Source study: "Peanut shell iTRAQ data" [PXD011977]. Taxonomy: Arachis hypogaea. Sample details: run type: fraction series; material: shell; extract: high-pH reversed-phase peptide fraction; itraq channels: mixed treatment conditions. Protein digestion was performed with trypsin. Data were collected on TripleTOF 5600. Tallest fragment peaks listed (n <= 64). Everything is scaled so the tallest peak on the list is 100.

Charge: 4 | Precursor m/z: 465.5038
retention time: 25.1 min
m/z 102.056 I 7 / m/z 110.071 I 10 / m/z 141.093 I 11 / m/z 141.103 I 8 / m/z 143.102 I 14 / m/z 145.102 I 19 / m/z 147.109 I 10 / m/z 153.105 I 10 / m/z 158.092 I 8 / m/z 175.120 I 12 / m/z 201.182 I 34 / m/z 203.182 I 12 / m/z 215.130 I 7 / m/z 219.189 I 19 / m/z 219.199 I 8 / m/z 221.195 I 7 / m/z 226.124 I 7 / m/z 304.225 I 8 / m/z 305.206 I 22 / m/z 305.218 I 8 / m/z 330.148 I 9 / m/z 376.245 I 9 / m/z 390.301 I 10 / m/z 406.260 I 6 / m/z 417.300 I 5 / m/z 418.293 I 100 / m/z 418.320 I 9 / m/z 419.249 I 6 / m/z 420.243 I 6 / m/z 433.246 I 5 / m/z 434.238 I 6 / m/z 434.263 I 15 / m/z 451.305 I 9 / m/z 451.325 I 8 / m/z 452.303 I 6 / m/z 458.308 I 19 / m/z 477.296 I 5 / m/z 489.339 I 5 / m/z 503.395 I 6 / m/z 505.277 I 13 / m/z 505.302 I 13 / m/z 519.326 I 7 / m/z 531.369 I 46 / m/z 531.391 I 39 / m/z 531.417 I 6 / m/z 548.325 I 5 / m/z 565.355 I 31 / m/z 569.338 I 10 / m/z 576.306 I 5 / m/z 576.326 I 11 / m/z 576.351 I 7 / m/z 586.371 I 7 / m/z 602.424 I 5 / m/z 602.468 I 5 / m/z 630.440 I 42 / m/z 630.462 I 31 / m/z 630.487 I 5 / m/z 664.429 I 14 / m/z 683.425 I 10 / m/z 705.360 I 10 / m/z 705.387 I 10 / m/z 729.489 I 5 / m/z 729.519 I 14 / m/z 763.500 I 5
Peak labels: 175.12 -> y1 | 458.31 -> y4 | 586.37 -> y5 | 683.43 -> y6 | 434.26 -> b1 | 505.30 -> b2 | 576.33 -> b3 | 705.36 -> b4 | 158.09 -> y1-NH3 | 569.34 -> y5-NH3 | 406.26 -> a1 | 477.30 -> a2 | 548.33 -> a3 | 102.06 -> immonium E
Candidates, best first:
1) (+304.21)-EAAELAAESPQGILR (0.90)
Modified residues: an iTRAQ 8-plex tag on the N-terminus | Precursor error: -13.0 ppm | Intensity explained: 16% | Bonds covered: 8 of 14 | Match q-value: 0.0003 | Precursor neutral mass: 1857.986 Da